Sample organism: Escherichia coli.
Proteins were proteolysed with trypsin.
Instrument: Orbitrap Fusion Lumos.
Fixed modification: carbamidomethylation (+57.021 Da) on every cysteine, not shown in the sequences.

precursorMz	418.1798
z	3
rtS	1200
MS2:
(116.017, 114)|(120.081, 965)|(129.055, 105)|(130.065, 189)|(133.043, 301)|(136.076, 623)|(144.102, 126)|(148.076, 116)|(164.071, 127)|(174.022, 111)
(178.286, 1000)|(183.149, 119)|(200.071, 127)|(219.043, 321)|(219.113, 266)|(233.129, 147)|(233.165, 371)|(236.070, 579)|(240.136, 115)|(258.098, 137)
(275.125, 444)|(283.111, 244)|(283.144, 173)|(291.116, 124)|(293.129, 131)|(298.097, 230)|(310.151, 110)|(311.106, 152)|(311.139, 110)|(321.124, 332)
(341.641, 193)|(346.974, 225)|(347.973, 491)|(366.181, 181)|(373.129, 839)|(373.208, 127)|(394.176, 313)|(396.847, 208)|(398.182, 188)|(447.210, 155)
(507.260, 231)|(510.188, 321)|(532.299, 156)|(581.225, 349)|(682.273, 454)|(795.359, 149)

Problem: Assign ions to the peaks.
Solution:
236.070: y2 +CG
373.129: y3 +H
510.188: y4 +H
581.225: y5 +A
291.116: y5^2
682.273: y6 +T
341.641: y6^2
795.359: y7 +L
398.182: y7^2
311.106: b2 +M[+15.9949]Y
394.176: b3-CH4SO
507.260: b4-CH4SO
283.111: a2
396.847: parent-CH4SO^3
275.125: internal HH
283.144: internal YF-CO
298.097: internal HC
310.151: internal TAH
311.139: internal YF
447.210: internal TAHH
120.081: immonium F
133.043: immonium C(cam)
136.076: immonium Y

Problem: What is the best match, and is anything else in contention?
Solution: M[+15.9949]YFLTAHHCG - 99%

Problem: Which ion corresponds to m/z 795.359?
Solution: You are looking at y7 at m/z 795.359, which corresponds to the last 7 residues (LTAHHCG), charge 1+.

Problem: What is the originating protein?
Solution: Protease 1 (P15636, Achromobacter lyticus), residues 255 to 264.

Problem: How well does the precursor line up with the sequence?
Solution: The m/z should be 418.1794 in theory, so the error is +0.9 ppm.